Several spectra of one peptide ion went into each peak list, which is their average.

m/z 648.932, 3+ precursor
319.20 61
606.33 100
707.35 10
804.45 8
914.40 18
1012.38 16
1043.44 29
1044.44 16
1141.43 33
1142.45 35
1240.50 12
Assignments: 319.20: y3 +SGR; 606.33: y6 +ATD; 804.45: y8 +VV; 1012.38: b9; 1141.43: b10 +E; 1240.50: b11 +V; 914.40: b9-H3PO4; 1043.44: b10-H3PO4; 1142.45: b11-H3PO4; 707.35: b14-H3PO4++ or b6-H2O; 1044.44: b10-H3PO4 iso1
Peptide candidates: {"KADQDS(+79.97)DGDEVVATDSGR": "fairly confident"}
PTMs: phosphorylation on S6
Calculated mass: 1943.7746 Da
Order not fixed by the main ion series: K1-D9, A13-D15, S16-R18

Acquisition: Sampled organism(s): Zea mays. Acquired with HCD fragmentation. Fragments were measured at unit resolution, so match them within 0.5 m/z.